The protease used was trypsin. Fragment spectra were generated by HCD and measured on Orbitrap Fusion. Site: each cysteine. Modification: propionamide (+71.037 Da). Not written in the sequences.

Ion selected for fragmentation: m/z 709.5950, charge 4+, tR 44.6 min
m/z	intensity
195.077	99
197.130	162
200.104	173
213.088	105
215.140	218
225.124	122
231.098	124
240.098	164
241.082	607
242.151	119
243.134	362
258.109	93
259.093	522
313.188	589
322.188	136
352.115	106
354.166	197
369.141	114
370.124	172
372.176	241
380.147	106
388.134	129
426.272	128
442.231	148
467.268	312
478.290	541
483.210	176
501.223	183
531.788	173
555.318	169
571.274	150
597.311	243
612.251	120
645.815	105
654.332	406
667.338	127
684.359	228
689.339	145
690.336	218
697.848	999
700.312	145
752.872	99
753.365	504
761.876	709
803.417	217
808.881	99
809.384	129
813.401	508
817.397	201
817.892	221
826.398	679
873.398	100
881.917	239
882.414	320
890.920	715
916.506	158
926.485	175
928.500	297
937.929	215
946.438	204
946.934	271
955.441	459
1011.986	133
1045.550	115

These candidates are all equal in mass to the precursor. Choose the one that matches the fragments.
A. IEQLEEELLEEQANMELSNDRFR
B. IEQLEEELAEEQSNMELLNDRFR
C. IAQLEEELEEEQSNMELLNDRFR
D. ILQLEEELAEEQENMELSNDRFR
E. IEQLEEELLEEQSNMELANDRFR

Best fit: C
The counts of b and y ions that match are 3 for A, 11 for B, 18 for C, 2 for D and 3 for E.

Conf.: confident, 98%
Peak identities:
- internal AQ, 200.104
- internal LE-CO, 215.140
- internal LE-H2O, 225.124
- internal EE-CO, 231.098
- internal EQ-H2O, 240.098
- internal EE-H2O, 241.082
- internal QL, 242.151
- internal LE, 243.134
- internal EQ, 258.109
- internal EE, 259.093
- b3, 313.188
- y2, 322.188
- internal LEE-H2O, 354.166
- internal EEE-H2O, 370.124
- internal LEE, 372.176
- internal EEE, 388.134
- b4, 426.272
- internal AQLE, 442.231
- y7^2, 467.268
- y3, 478.290
- internal LEEE, 501.223
- y8^2, 531.788
- b5, 555.318
- y9^2, 597.311
- y10-NH3^2, 645.815
- y10^2, 654.332
- b6, 684.359
- y5-NH3, 690.336
- y11^2, 697.848
- y12-H2O^2, 752.872
- y12-NH3^2, 753.365
- y12^2, 761.876
- y6-NH3, 803.417
- b7, 813.401
- y13-H2O^2, 817.397
- y13-NH3^2, 817.892
- y13^2, 826.398
- y14-H2O^2, 881.917
- y14-NH3^2, 882.414
- y14^2, 890.920
- y7-NH3, 916.506
- b8, 926.485
- y15-H2O^2, 946.438
- y15-NH3^2, 946.934
- y15^2, 955.441
- y16^2, 1011.986
- y8-NH3, 1045.550